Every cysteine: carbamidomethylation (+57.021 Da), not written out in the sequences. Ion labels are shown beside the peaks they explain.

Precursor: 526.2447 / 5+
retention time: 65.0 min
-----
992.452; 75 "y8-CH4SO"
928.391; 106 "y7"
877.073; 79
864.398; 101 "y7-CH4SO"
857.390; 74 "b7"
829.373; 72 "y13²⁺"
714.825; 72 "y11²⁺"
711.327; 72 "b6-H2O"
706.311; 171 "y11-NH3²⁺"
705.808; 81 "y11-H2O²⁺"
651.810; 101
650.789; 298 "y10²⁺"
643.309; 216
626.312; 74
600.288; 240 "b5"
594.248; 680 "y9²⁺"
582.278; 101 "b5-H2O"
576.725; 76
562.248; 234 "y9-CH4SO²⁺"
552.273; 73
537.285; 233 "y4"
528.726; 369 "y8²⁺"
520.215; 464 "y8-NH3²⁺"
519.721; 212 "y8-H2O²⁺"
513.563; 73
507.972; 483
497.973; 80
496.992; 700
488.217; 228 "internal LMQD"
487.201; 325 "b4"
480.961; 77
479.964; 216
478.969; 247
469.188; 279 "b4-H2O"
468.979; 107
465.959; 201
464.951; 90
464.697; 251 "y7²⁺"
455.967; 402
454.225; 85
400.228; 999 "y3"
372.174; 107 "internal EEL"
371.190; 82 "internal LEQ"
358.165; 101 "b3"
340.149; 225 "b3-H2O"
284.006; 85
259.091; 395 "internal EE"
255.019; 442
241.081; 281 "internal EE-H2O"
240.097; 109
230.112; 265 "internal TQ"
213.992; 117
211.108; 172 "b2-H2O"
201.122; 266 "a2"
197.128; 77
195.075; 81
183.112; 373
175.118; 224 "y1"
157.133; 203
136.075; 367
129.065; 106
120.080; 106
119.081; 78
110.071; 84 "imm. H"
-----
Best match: EVEELEQLTQQLMQDM[+15.9949]EHPQR
Confidence: confident
Modifications: oxidation on M16
Chemical formula: C108H175N31O41S2
Matched intensity: 59%
Backbone bonds with an ion: 13 of 20
Taxon: Homo sapiens
Neutral mass: 2626.187 Da
Order taken from the database: E1-E3, E6-Q7, T9-Q10, D15-E17, P19-Q20

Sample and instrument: Species sampled: Homo sapiens. Protease used: trypsin. Which fragmentation method? HCD.